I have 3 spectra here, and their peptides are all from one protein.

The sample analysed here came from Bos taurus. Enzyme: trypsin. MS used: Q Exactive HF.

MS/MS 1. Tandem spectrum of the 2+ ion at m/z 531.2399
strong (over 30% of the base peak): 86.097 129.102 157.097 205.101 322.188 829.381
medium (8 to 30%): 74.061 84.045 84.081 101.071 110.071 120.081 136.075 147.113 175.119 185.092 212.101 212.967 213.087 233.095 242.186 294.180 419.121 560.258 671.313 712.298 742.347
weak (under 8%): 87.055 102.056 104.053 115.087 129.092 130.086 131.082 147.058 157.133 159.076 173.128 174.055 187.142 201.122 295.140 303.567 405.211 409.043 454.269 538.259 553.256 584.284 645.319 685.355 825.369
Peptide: TMSASFDFR 99%
Ions assigned: [(74.061, "a1"), (104.053, "imm M"), (120.081, "imm F"), (175.119, "y1"), (205.101, "a2"), (233.095, "b2"), (322.188, "y2"), (584.284, "y4"), (671.313, "y5"), (742.347, "y6"), (829.381, "y7")]

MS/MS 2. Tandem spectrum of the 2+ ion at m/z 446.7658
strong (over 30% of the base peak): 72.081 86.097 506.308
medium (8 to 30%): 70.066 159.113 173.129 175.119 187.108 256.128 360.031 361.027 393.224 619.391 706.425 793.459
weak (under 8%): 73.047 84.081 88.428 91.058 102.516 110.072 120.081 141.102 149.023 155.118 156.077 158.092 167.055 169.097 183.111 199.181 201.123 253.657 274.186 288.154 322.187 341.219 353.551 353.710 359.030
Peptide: VSSILAFR 99%
Ions assigned: [(72.081, "imm V"), (86.097, "imm L/I"), (120.081, "imm F"), (158.092, "y1-17"), (159.113, "a2"), (169.097, "b2-18"), (173.129, "internal SI-28"), (175.119, "y1"), (187.108, "b2"), (201.123, "internal SI"), (253.657, "y4^2+"), (256.128, "b3-18"), (288.154, "internal SSI"), (322.187, "y2"), (393.224, "y3"), (506.308, "y4"), (619.391, "y5"), (706.425, "y6"), (793.459, "y7")]

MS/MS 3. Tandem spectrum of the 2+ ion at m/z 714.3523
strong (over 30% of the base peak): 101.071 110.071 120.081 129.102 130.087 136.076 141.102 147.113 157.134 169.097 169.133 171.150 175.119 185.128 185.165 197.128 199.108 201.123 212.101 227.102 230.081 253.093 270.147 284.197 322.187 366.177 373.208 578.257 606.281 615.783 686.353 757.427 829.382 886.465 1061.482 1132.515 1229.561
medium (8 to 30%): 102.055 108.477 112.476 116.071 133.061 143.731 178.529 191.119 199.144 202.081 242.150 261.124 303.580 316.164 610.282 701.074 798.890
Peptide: VVPATMSASFDFR 99%
Ions assigned: [(120.081, "imm F"), (171.150, "a2"), (175.119, "y1"), (199.144, "b2"), (270.147, "internal PAT"), (322.187, "y2"), (606.281, "y11-18^2+"), (686.353, "b7"), (829.382, "y7"), (1061.482, "y9"), (1132.515, "y10"), (1229.561, "y11")]

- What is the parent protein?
  N-acyl-aliphatic-L-amino acid amidohydrolase (ACY1, F1MR63).

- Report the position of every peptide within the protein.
  VSSILAFR (240-247), VVPATMSASFDFR (281-293), TMSASFDFR (285-293).

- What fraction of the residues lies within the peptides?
  Coverage = 21/425 residues = 5%.